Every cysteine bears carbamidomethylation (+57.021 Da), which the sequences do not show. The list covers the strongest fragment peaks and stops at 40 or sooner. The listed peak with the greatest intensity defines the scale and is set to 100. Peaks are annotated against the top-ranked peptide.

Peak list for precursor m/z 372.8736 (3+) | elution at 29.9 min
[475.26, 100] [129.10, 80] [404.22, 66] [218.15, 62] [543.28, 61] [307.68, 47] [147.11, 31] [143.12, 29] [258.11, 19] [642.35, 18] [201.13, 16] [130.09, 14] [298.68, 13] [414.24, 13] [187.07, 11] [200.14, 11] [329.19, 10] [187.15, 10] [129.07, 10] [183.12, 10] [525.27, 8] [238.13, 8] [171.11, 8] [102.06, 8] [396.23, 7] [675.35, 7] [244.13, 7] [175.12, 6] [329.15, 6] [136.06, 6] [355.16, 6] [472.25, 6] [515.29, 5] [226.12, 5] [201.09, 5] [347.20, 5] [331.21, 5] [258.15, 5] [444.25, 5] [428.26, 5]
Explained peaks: 475.26 [y5], 129.10 [y1-H2O], 404.22 [y4], 218.15 [y2], 543.28 [b5], 147.11 [y1], 143.12 [a2], 258.11 [internal AGE], 642.35 [b6], 201.13 [y2-NH3], 130.09 [y1-NH3], 414.24 [b4], 187.07 [internal GE], 200.14 [y2-H2O], 329.19 [y3-H2O], 129.07 [internal AG], 525.27 [b5-H2O], 238.13 [y5++], 171.11 [b2], 102.06 [imm. E], 396.23 [b4-H2O], 244.13 [internal KD], 472.25 [internal KDEV], 201.09 [internal EA], 347.20 [y3]
Rank 1: GLKDEVAGEAK (confidence 99%)
Modified residues: none; Elemental formula: C47H81N13O18; Precursor error: +14.9 ppm; Matched intensity: 81%; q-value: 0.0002; Source protein: CsbD family protein (RAK27_09160, A0AAW9JYW7); Protein positions: 10-20; Organism: Carnobacterium maltaromaticum; Measured neutral mass: 1115.599 Da; Residues the ladder does not order: G1-L2, K3-D4

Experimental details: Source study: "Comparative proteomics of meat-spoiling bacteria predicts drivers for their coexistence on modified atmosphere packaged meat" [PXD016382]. Proteins were proteolysed with trypsin. Instrument: Q Exactive HF-X; fragmentation: HCD.